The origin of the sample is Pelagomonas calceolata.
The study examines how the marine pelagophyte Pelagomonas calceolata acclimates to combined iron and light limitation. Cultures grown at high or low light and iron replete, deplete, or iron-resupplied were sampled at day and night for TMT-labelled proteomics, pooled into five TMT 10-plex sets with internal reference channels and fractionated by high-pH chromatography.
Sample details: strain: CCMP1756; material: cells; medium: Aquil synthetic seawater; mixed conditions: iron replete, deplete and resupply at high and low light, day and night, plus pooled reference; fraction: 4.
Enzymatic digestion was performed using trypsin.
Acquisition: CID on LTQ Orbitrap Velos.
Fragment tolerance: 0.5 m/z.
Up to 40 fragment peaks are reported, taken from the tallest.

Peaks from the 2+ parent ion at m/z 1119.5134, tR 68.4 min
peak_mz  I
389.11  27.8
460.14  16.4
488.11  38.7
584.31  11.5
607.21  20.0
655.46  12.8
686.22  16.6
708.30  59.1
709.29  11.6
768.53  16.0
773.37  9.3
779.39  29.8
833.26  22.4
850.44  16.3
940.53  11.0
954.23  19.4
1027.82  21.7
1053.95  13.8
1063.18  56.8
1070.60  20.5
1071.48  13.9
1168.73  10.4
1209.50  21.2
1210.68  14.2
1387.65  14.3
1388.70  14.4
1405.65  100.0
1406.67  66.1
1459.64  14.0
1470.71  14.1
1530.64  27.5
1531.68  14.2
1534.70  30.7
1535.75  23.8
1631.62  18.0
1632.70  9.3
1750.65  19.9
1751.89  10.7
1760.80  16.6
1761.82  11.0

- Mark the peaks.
  y(4) 460.14, y(5) 607.21, y(6) 708.30, y(7) 779.39, y(8) 850.44, y(11) 1209.50, y(13) 1405.65, y(14) 1534.70, y(16) 1750.65, y(20)++ 1063.18, b(4) 389.11, b(5) 488.11, b(8) 833.26, b(14) 1459.64, b(15) 1530.64, b(16) 1631.62, y(13)-H2O 1387.65, y(20)-H2O++ 1053.95, b(7)-H2O 686.22, b(17)-H2O 1760.80, y(6) 13C 709.29, y(11) 13C 1210.68, y(13) 13C 1406.67, b(15) 13C 1531.68, y(14) 13C 1535.75, b(16) 13C 1632.70, b(17)-H2O 13C 1761.82

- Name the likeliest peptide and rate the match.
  {"[Acetyl]-AAFGVSEEPVDDEAATFDAVR": 0.99}

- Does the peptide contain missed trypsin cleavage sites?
  None.